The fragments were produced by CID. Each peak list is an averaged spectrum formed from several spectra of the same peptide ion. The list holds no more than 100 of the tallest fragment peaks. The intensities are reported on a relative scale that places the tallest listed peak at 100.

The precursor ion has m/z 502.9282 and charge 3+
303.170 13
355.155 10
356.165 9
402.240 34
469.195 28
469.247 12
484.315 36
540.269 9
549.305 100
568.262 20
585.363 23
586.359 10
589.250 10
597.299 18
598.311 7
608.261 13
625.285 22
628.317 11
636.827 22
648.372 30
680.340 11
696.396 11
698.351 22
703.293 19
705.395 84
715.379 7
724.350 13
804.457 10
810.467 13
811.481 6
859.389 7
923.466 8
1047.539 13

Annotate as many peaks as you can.
303.170 = y2 | 402.240 = y3 | 549.305 = y4 | 648.372 = y5 | 705.395 = y6 | 804.457 = y7 | 1047.539 = y9 | 636.827 = y11^2 | 589.250 = b5 | 703.293 = b6 | 628.317 = y11-NH3^2 | 355.155 = internal PQE | 469.195 = internal PQEN | 568.262 = internal PQENV | 625.285 = internal PQENVG

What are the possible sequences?
#1 AYPQENVGVFVQR [99%]

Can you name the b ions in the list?
b5 and b6.

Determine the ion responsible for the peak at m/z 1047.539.
The peak at m/z 1047.539 belongs to y9, i.e. the last 9 residues (ENVGVFVQR), charge 1+.

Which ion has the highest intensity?
Identity of m/z 549.305: y4 - the last 4 residues (FVQR), charge 1+.

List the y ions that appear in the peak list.
y2, y3, y4, y5, y6, y7, y9 and y11.